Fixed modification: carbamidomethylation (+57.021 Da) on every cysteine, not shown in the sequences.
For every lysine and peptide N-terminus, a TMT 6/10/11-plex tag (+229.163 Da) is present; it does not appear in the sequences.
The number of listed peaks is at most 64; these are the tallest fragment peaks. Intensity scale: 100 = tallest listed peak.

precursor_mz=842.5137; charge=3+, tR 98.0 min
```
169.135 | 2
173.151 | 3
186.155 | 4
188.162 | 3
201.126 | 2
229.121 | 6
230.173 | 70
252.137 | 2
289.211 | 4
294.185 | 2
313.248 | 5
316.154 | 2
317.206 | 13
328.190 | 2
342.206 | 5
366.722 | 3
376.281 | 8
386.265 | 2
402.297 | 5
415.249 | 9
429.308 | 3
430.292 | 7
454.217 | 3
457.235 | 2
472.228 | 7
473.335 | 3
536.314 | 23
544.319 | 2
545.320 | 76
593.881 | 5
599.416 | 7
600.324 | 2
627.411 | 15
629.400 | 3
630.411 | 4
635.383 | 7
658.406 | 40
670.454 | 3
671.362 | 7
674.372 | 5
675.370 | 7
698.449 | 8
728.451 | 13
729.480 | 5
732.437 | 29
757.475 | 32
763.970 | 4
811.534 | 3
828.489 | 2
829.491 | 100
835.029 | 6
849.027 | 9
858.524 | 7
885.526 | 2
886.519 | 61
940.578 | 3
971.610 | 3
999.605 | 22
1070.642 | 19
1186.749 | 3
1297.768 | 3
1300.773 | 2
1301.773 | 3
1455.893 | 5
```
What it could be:
1. SLDLVEIAPTAKPPVCK (99%)
Precursor mass error: +11.3 ppm; Explained intensity: 86%; Protein: Translation initiation factor IF-3 (infC, B8FZK0); Species: Desulfitobacterium hafniense
Annotated peaks: 201.126 [int. LD-CO] | 229.121 [int. LD] | 230.173 [whole tag] | 289.211 [a1] | 294.185 [int. PPV] | 317.206 [b1] | 328.190 [int. DLV] | 342.206 [int. LDL] | 366.722 [y4++] | 376.281 [y1] | 402.297 [a2] | 415.249 [y5++] | 429.308 [int. AK] | 430.292 [b2] | 454.217 [int. PPVC] | 457.235 [int. DLVE] | 536.314 [y2] | 545.320 [b3] | 593.881 [y6++] | 627.411 [int. PTAK] | 629.400 [y7++] | 630.411 [a4] | 635.383 [y3] | 658.406 [b4] | 728.451 [y9++] | 729.480 [a5] | 732.437 [y4] | 757.475 [b5] | 763.970 [y10++] | 829.491 [y5] | 849.027 [b12++] | 858.524 [a6] | 886.519 [b6] | 971.610 [a7] | 999.605 [b7] | 1070.642 [b8] | 1186.749 [y6] | 1455.893 [y9]

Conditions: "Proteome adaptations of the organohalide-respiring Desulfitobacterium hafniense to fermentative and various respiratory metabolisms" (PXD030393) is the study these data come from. The sample was prepared from Desulfitobacterium hafniense DCB-2. Conditions of this sample: strain: DCB-2; material: cells; extract: OFF-Gel peptide fraction; fraction: 07. Digestion of the proteins employed trypsin. Fragmentation was carried out by HCD, with Orbitrap Fusion Lumos as the instrument.